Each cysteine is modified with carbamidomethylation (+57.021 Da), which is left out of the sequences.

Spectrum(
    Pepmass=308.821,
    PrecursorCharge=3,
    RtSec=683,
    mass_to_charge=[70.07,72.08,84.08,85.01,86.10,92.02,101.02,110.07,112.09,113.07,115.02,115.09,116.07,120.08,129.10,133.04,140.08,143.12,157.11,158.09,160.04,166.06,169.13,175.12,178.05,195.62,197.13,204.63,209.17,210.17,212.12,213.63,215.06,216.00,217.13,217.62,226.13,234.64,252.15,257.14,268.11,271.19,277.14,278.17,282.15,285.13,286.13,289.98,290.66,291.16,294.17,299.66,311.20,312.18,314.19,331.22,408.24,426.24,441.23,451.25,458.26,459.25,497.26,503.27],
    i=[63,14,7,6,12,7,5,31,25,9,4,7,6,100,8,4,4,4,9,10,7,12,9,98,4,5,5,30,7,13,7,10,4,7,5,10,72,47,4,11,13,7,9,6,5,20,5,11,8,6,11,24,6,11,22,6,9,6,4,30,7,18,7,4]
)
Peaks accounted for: 175.12 (y1), 70.07 (imm. P), 110.07 (imm. H), 112.09 (imm. R-NH3), 72.08 (imm. V), 294.17 (y2-H2O), 312.18 (y2), 158.09 (y1-NH3), 169.13 (a2), 157.11 (y1-H2O), 497.26 (y4), 197.13 (b2), 133.04 (imm. C(cam))
Rank 1: PVACANHR
Probability correct: 90%
Molecular formula: C37H61N15O11S
Calculated monoisotopic mass: 923.4396 Da
Cleavages seen: 4 of 7
Source protein: Beta-crystallin A4 (Cryba4, Q9JJV0)
Location: 96-103
Measured neutral mass: 923.441 Da
Order taken from the database: P1-V2, A3-C4, A5-N6

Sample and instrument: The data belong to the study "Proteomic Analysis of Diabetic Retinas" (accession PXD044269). The sample was obtained from Mus musculus. Retina lysates in T-PER, SDS-PAGE with lanes cut into 3 fractions, in-gel trypsin digestion; nano-LC on a C18 column coupled to a Q Exactive HF-X, top-18 data-dependent MS2. Experimental condition: strain: C57BL/6J; material: retina; extract: global proteome (no glycan enrichment). The proteins had been digested by trypsin. Fragmentation = HCD.